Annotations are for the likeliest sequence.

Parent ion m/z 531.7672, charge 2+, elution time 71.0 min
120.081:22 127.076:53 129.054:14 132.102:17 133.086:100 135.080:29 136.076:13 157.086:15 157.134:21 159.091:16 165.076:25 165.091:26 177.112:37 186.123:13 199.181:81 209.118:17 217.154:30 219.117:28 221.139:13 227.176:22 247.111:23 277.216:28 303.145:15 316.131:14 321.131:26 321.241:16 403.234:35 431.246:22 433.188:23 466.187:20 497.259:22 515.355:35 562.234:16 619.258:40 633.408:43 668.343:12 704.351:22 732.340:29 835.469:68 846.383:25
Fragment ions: 217.15 (y2 +VV), 247.11 (b2 +M(ox)V), 433.19 (b3 +W), 562.23 (b4 +E), 619.26 (b5 +G), 732.34 (b6 +L), 846.38 (b7 +N), 668.34 (b6-64), 219.12 (a2), 159.09 (imm. W)
Top candidate: M(ox)VWEGLNVV
Conf.: very high
Calculated mass: 1061.5216 Da
Precursor error: -1.6 ppm
Precursor neutral mass: 1061.520 Da
Order not fixed by the main ion series: M1-V2

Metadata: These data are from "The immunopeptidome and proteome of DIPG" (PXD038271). Sampled organism(s): Homo sapiens. The sample: strain: SU-DIPG27; material: cultured cells; health: diffuse intrinsic pontine glioma; medium: tumor stem medium; extract: HLA-A2 peptide pull-down (BB7.2); method: Q Exactive Plus, nanoLC-MS/MS DDA. Protease: none. These are HCD spectra.